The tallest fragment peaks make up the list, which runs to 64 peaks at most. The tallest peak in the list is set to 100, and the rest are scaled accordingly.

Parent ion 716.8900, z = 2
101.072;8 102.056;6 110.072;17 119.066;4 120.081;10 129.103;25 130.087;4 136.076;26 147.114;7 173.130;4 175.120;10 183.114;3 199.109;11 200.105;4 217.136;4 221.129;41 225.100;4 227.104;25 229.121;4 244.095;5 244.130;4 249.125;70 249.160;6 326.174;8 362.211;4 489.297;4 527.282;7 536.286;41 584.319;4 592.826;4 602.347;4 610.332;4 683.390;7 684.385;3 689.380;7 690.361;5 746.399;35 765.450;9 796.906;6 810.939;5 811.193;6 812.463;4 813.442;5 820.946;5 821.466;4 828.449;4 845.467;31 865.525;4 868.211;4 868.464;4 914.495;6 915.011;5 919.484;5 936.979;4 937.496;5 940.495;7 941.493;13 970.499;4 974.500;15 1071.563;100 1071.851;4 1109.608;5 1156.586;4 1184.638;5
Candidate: TFIPEVGSAWAVR
Confidence: confident, 99%
PTMs: none; Chemical formula: C67H101N17O18; Calculated mass: 1431.7510 Da; Mass error: +10.0 ppm; Matched intensity: 63%; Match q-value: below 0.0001; Order taken from the database: T1-F2, A9-V12
Annotation:
y_10	1071.563
b_2	249.125
a_2	221.129
y_10^2+	536.286
y_7	746.399
y_8	845.467
int PE	227.104
y_9	974.500
int PE-CO	199.109
imm. F	120.081
y_1	175.120
int PEV	326.174
y_6	689.380
y_10-H2O^2+	527.282
imm. E	102.056
y_11	1184.638
y_5	602.347
b_3	362.211
y_11^2+	592.826
y_11-NH3^2+	584.319
y_8-NH3	828.449
int VGS	244.130
int EV	229.121

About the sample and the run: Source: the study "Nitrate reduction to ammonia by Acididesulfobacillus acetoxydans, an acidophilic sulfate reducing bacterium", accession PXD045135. This one is from Acididesulfobacillus acetoxydans. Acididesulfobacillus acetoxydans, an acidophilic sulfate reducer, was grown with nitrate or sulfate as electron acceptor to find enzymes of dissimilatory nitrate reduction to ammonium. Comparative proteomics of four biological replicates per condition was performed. Digest: trypsin. Spectra were recorded on Orbitrap Exploris 480 using HCD fragmentation.